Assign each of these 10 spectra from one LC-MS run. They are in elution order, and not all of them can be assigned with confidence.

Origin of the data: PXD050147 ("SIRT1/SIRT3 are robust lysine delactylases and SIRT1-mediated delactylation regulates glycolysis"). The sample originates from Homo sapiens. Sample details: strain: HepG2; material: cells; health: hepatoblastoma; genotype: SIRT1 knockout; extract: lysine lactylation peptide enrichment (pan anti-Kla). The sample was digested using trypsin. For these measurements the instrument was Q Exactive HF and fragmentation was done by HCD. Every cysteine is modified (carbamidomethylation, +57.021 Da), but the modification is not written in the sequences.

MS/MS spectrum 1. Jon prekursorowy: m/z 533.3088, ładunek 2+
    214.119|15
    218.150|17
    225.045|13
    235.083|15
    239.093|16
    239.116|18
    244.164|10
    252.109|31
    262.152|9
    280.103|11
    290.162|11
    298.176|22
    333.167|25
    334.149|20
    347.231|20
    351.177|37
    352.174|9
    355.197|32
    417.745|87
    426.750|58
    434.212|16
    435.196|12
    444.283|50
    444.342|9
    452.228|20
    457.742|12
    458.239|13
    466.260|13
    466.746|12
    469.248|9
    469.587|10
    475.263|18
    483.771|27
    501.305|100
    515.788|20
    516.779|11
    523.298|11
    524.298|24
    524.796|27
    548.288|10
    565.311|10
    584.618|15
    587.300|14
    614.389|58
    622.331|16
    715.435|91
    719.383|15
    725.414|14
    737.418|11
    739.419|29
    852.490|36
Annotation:
m/z 214.12: b2
m/z 252.11: internal NH
m/z 298.18: internal PK[Lactyl]
m/z 333.17: b3-H2O
m/z 334.15: b3-NH3
m/z 347.23: y2
m/z 351.18: b3
m/z 355.20: internal GPK[Lactyl]
m/z 417.75: y7-H2O^2
m/z 426.75: y7^2
m/z 434.21: b4-H2O
m/z 435.20: b4-NH3
m/z 444.28: y3
m/z 452.23: b4
m/z 475.26: y8-NH3^2
m/z 483.77: y8^2
m/z 501.31: y4
m/z 524.30: precursor-H2O^2
m/z 524.80: precursor-NH3^2
m/z 548.29: b5-NH3
m/z 565.31: b5
m/z 614.39: y5
m/z 622.33: b6
m/z 715.44: y6
m/z 719.38: b7
m/z 852.49: y7
Suggested sequence: VNHTLGPK[Lactyl]K 60% or VNHTLGPKK[Lactyl] 30%
The peaks do not settle the modification site.
Neutral mass: 1064.603 Da

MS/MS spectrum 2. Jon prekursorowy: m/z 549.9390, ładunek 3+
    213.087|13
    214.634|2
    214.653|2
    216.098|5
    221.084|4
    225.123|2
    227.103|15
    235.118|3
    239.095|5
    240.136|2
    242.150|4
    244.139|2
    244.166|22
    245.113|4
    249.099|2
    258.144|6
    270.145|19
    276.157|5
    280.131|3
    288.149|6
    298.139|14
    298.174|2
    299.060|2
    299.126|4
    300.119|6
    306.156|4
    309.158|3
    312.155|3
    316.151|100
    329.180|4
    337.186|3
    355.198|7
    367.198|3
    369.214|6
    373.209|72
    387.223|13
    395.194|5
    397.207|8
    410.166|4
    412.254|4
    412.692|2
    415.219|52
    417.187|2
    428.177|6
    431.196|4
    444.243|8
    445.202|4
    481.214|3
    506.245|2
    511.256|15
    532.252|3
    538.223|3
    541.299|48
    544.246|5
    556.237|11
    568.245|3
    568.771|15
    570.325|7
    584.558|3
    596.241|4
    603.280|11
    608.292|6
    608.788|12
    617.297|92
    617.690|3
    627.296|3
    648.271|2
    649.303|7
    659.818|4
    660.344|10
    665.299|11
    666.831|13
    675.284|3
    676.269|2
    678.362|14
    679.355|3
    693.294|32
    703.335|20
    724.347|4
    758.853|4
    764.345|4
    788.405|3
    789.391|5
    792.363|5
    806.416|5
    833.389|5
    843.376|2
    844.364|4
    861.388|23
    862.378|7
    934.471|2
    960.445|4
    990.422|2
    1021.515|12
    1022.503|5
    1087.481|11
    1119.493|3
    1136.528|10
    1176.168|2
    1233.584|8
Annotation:
m/z 213.09: internal PD
m/z 216.10: internal SQ
m/z 227.10: internal PE
m/z 235.12: internal HP
m/z 258.14: y2-H2O
m/z 276.16: y2
m/z 298.14: b2-H2O
m/z 299.13: b2-NH3
m/z 300.12: internal PDS
m/z 306.16: internal HPA
m/z 312.16: internal DVP
m/z 316.15: b2
m/z 355.20: y3-H2O
m/z 373.21: y3
m/z 387.22: a3
m/z 395.19: y7-NH3^2
m/z 397.21: b3-H2O
m/z 412.69: b7-H2O^2
m/z 415.22: b3
m/z 428.18: internal PDSQ
m/z 444.24: y4
m/z 481.21: internal SQQH
m/z 511.26: y9^2
m/z 541.30: y5
m/z 556.24: internal PDSQQ
m/z 568.77: y10^2
m/z 608.29: y11-H2O^2
m/z 608.79: y11-NH3^2
m/z 617.30: y11^2
m/z 627.30: b5
m/z 660.34: y6-H2O
m/z 666.83: y12^2
m/z 678.36: y6
m/z 693.29: internal PDSQQH
m/z 724.35: y13^2
m/z 788.41: y7-H2O
m/z 789.39: y7-NH3
m/z 806.42: y7
m/z 934.47: y8
m/z 1021.52: y9
m/z 1119.49: y10-NH3
m/z 1136.53: y10
m/z 1233.58: y11
Suggested sequence: K[Lactyl]DVPDSQQHPAPEK 75% or something else 25%
Neutral mass: 1646.795 Da

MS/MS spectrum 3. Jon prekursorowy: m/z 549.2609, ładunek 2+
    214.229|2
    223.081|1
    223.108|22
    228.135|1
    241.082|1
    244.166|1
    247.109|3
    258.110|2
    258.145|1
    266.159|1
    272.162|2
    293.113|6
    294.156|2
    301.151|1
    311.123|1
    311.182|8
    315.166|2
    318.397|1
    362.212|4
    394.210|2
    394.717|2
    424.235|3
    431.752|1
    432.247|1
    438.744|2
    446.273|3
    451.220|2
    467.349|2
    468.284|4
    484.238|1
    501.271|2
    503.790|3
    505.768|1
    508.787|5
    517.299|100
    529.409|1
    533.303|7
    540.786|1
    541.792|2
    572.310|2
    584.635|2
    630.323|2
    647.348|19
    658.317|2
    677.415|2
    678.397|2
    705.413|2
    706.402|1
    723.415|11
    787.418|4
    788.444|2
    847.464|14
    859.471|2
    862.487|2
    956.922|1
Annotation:
m/z 244.17: a2
m/z 272.16: b2
m/z 293.11: y2-H2O
m/z 311.12: y2
m/z 484.24: b4-NH3
m/z 501.27: b4
m/z 572.31: b5
Suggested sequence: K[Lactyl]ATQASQEY 40% or something else 60%
Neutral mass: 1096.507 Da

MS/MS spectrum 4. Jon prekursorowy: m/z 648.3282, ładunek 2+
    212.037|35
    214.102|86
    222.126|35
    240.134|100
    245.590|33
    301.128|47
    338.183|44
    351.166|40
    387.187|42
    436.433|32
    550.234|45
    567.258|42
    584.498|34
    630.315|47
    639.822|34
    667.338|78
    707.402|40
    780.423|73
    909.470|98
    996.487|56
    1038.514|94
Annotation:
m/z 240.13: b2-H2O
m/z 338.18: y2
m/z 387.19: b3
m/z 639.82: precursor-NH3^2
m/z 667.34: y4
m/z 780.42: y5
m/z 909.47: y6
m/z 1038.51: y7
Suggested sequence: EKEEIEK[Lactyl]YR 90%
Chemical formula: C56H90N14O21
Mass error: +1.0 ppm
Neutral mass: 1294.642 Da

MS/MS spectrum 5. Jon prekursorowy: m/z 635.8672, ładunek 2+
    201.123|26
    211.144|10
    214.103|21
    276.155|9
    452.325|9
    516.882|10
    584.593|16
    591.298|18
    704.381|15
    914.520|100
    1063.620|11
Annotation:
m/z 201.12: a2
m/z 211.14: internal PI
m/z 276.16: y2
m/z 452.33: internal IKPI
m/z 591.30: y4
m/z 704.38: y5
m/z 914.52: y7
Suggested sequence: DIKPIIK[Lactyl]DEK 40% or something else 60%
Neutral mass: 1269.720 Da

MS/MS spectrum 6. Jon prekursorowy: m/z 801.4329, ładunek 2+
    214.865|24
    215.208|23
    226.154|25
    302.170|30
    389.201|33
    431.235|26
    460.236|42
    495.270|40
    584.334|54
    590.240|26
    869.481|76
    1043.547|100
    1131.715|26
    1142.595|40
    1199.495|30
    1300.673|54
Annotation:
m/z 302.17: b2
m/z 389.20: b3
m/z 431.24: y3
m/z 460.24: b4
m/z 869.48: y7
m/z 1043.55: y9
m/z 1300.67: y12
Suggested sequence: K[Lactyl]TSAVSSPLLDQQR 40% or something else 60%
Neutral mass: 1600.851 Da

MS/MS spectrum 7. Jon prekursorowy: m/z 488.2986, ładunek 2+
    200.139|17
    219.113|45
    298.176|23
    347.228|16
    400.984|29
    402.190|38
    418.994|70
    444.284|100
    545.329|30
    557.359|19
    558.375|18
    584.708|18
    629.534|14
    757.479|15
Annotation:
m/z 219.11: b2
m/z 298.18: internal PK[Lactyl]
m/z 347.23: y2
m/z 444.28: y3
m/z 545.33: y4
m/z 757.48: y6
Suggested sequence: FALVTPK[Lactyl]K 85% or FALVTPKK[Lactyl] 5%
The peaks do not settle the modification site.
Chemical formula: C47H78N10O12
Mass error: +2.6 ppm
Neutral mass: 974.583 Da

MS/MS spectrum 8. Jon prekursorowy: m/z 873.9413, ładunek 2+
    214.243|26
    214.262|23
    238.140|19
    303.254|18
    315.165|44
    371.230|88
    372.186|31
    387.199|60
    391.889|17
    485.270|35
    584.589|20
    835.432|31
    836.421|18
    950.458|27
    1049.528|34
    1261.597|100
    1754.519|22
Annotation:
m/z 315.17: internal K[Lactyl]N
m/z 371.23: b3
m/z 372.19: internal GK[Lactyl]N
m/z 387.20: y3
m/z 485.27: b4
m/z 835.43: y7
m/z 950.46: y8
m/z 1049.53: y9
m/z 1261.60: y11
Suggested sequence: LGK[Lactyl]NPDVDTSFLPDR isolated at M+1 40% or something else 60%
Neutral mass: 1745.868 Da (M+1 peak)

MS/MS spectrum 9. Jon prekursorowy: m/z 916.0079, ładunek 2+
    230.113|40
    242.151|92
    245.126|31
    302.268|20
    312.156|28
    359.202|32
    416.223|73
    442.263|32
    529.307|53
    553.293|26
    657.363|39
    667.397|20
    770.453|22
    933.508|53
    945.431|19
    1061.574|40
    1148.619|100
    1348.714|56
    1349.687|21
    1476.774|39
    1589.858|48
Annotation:
m/z 242.15: b2
m/z 245.13: y2-NH3
m/z 359.20: y3
m/z 416.22: y4
m/z 442.26: internal LQK[Lactyl]
m/z 529.31: y5
m/z 657.36: y6
m/z 933.51: y8
m/z 1348.71: y11
m/z 1476.77: y12
m/z 1589.86: y13
Suggested sequence: LQLQK[Lactyl]SQYLQLGPSR 90%
Chemical formula: C81H135N23O25
Mass error: +0.7 ppm
Neutral mass: 1830.001 Da

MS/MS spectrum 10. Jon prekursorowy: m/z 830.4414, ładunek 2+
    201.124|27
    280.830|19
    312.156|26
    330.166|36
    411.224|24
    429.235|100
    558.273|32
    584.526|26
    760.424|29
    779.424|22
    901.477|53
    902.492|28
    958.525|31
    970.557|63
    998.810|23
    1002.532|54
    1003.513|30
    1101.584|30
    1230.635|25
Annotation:
m/z 201.12: a2
m/z 312.16: internal K[Lactyl]E-H2O
m/z 330.17: internal K[Lactyl]E
m/z 411.22: b3-H2O
m/z 429.24: b3
m/z 558.27: b4
m/z 901.48: y8
m/z 1002.53: y9
m/z 1101.58: y10
m/z 1230.64: y11
Suggested sequence: DLK[Lactyl]EVTPEGLQMVK isolated at M+1 40% or something else 60%
Neutral mass: 1658.868 Da (M+1 peak)